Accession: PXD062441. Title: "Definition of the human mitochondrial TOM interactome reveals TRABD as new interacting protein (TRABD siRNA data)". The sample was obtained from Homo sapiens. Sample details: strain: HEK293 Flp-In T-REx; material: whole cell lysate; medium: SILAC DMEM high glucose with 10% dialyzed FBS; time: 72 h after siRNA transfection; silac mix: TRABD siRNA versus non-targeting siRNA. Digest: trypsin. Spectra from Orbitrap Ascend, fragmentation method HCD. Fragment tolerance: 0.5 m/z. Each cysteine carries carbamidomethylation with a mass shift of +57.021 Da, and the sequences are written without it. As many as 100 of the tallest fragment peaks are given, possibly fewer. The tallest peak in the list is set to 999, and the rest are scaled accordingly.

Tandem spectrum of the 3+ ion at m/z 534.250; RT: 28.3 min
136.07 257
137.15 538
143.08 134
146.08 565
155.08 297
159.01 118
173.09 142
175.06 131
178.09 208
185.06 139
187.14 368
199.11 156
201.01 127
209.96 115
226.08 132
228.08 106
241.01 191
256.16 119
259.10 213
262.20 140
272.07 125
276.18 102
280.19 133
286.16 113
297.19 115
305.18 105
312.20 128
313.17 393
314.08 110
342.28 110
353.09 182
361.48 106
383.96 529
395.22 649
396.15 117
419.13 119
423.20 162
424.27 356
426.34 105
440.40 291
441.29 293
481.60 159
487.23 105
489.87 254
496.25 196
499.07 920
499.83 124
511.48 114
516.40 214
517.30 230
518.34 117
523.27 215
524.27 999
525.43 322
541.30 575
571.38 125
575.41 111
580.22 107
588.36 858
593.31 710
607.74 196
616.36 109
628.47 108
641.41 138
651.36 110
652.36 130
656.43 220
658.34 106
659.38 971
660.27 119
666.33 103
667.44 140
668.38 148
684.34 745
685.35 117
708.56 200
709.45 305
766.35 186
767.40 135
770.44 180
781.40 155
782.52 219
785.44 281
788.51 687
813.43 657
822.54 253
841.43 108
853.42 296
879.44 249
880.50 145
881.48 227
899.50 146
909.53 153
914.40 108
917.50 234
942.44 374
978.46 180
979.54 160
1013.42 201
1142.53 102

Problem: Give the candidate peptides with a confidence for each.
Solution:
1. R[Label:13C(6)15N(4)]LDECEEAFQGTK[Label:13C(6)15N(2)], probability 99%

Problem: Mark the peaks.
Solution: b4 (524.27) | y6 (659.38) | y5 (588.36) | b5 (684.34) | y7 (788.51) | b6 (813.43) | b3 (395.22) | y1-18 (137.15) | y3 (313.17) | b7 (942.44) | y4-17 (424.27) | b4 iso1 (525.43) | y1 (155.08) | y4 (441.29) | y8 (917.50) | b8 (1013.42) | b2-18 (262.20) | b2 (280.19) | y2 (256.16) | y6 iso1 (660.27) | b5 iso1 (685.35) | b3 iso1 (396.15) | b5-18 (666.33) | b9-18 (1142.53)